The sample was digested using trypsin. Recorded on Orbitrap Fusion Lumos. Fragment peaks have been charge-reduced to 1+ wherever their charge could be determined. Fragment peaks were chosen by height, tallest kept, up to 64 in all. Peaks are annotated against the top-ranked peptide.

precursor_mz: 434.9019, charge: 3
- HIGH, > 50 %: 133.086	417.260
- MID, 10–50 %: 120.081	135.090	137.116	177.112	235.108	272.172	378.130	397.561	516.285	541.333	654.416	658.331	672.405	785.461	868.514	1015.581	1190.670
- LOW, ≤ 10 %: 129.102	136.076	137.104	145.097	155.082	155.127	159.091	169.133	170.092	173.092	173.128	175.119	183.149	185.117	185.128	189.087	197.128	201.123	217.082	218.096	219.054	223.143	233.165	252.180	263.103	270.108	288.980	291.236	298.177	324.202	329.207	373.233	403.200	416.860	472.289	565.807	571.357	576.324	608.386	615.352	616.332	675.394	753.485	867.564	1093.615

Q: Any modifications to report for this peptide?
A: Yes. What should be reported: a heavy SILAC label on K10 and a heavy SILAC label on K11.

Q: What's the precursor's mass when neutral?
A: Using (m/z − 1.00728) × 3, the mass is 1301.684 Da.

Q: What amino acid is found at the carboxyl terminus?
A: Lysine, i.e. K.

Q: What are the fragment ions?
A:
mz,ion
155.127,y1 +K(+8.01)
291.236,y2 +K(+8.01)
541.333,y4 +SY
654.416,y5 +L
753.485,y6 +V
868.514,y7 +D
1015.581,y8 +F
565.807,y9++ +D
616.332,y10++ +T
173.092,b2 +AT
137.116,y1-H2O
155.082,b2-H2O
270.108,b3-H2O
145.097,a2
378.130,internal-DFD
120.081,imm F
136.076,imm Y

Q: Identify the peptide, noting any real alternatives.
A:
#1 ATDFDVLSYK(+8.01)K(+8.01), confident

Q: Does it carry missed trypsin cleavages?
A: None.

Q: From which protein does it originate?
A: Phosphatidylinositol-3-phosphatase SAC1 (SACM1L, Q9NTJ5), residues 92 to 102.

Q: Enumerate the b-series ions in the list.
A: b2.

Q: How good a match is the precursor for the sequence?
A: 0.0 ppm, based on a calculated m/z of 434.9019.